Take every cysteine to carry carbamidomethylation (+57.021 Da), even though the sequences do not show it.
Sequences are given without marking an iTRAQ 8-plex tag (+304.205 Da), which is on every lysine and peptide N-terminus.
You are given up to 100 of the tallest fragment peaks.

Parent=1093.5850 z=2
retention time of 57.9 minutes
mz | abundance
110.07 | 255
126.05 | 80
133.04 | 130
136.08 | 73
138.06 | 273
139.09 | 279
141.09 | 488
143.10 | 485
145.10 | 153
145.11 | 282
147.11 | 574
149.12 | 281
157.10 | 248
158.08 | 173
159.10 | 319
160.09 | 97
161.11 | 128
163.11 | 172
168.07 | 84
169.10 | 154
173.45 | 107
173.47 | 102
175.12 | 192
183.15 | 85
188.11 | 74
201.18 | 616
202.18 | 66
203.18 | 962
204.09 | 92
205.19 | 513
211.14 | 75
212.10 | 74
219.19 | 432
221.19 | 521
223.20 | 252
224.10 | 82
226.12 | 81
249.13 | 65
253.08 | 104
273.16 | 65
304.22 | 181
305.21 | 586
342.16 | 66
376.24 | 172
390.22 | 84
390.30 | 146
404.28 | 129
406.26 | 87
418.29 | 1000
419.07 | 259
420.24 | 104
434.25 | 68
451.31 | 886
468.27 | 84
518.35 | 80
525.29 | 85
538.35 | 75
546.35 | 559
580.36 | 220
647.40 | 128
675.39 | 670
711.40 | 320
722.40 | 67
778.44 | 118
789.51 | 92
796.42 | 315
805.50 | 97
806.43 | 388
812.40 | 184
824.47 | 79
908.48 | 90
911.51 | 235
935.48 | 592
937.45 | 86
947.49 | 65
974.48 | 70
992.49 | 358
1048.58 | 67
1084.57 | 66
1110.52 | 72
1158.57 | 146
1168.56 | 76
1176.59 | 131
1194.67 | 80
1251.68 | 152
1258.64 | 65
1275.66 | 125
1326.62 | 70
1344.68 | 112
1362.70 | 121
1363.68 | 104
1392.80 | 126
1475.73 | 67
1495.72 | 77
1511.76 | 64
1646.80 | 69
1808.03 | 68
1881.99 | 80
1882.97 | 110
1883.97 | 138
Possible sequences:
- LQEMEGPSVSIMEK | almost certain, 99%
Mods: only the fixed ones
Precursor mass error: -1.4 ppm
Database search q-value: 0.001
Precursor neutral mass: 2185.155 Da
Stretches of unproven order: P7-S8
Matched peaks: a1 at 390.30, b1 at 418.29, y1 at 451.31, a2 at 518.35, b2 at 546.35, y2 at 580.36, a3 at 647.40, b3 at 675.39, y3 at 711.40, a4 at 778.44, b4 at 806.43, y12-NH3++ at 812.40, y4 at 824.47, y5 at 911.51, b5 at 935.48, b6-H2O at 974.48, b6 at 992.49, parent-H2O++ at 1084.57, b8-H2O at 1158.57, b8 at 1176.59, y8 at 1194.67, y9 at 1251.68, b9-NH3 at 1258.64, b9 at 1275.66, b10-H2O at 1344.68, y10-NH3 at 1363.68, y11 at 1511.76

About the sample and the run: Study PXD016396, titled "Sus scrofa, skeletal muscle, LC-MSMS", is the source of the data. In terms of species, the sample is from Sus scrofa domesticus. Proteolysis was carried out with trypsin. The mass spectrometer used was Orbitrap Fusion, with HCD as the fragmentation method.